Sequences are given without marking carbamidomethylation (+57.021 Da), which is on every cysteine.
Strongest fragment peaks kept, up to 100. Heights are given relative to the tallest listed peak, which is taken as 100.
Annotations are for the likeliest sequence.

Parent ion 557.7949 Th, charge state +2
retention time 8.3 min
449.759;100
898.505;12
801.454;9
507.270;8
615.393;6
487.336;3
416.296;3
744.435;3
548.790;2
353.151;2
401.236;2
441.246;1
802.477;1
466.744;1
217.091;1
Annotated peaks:
  416.296 y3 +KIR
  487.336 y4 +A
  615.393 y5 +Q
  744.435 y6 +E
  801.454 y7 +G
  401.236 y7^2
  898.505 y8 +P
  449.759 y8^2
  507.270 y9^2 +D
  441.246 y8-17^2
  353.151 b4-18
  548.790 parent-18^2
Match: TDPGEQAKIR, probability 0.99
Modifications: none
Elemental formula: C46H79N15O17
Theoretical neutral mass: 1113.5778 Da
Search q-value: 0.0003
From protein: Complement C3 (C3, Q2UVX4)
Position in protein: 477-486
Observed mass: 1113.575 Da

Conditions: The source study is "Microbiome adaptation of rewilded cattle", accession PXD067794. Source species: Bos taurus. Sample details: material: feces; setting: rewilded free-ranging herd, forest and coastal foraging; extract: microbial cell protein, in-gel tryptic digest. Protein digestion was performed with trypsin. MS used: timsTOF Pro.